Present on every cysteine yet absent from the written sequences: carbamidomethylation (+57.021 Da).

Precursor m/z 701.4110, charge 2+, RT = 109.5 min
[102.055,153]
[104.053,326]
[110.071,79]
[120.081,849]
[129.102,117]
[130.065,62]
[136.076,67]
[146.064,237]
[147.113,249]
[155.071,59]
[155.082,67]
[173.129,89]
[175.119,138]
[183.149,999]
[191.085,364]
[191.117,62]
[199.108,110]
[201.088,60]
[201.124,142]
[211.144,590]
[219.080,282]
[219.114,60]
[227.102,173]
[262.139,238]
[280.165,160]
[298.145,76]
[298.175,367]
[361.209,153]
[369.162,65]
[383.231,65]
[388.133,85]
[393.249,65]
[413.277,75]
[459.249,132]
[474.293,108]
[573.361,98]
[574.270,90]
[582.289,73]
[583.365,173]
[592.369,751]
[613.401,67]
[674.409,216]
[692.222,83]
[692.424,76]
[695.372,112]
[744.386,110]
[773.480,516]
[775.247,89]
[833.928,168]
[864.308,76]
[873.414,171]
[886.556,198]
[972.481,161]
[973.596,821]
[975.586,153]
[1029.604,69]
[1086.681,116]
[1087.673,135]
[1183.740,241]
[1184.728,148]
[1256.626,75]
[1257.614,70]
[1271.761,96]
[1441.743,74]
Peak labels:
mz,ion
147.113,y(1)+
262.139,y(2)+
361.209,y(3)+
474.293,y(4)+
573.361,y(5)+
674.409,y(6)+
773.480,y(7)+
886.556,y(8)+
973.596,y(9)+
1086.681,y(10)+
1183.740,y(11)+
592.369,y(11)++
219.080,b(2)+
129.102,y(1)-H2O+
583.365,y(11)-H2O++
191.085,a(2)+
280.165,int(SPL-H2O)
298.175,int(SPL)
413.277,int(LSIV)
104.053,Imm-M
Call: MSPLSIVTVLVDK [99%]
PTMs: none; Calculated mass: 1400.7949 Da; Precursor error: +9.0 ppm; Protein's organism: Mus musculus
Likely interfering peptide: MCDPGMTAFEPEALGNLVEGLDFHR (4+), giving y(1)+ 175.119, y(3)+ 459.249, y(4)+ 574.270, b(6)+ 692.222, y(6)+ 744.386, b(8)+ 864.308

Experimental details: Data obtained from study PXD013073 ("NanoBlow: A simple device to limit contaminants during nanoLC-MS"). The sample comes from Mus musculus. Experimental condition: material: brain tryptic digest; dose: 100 ng peptide injected. Protease for the digest: trypsin. Mass spectrometer Q Exactive, fragmentation HCD.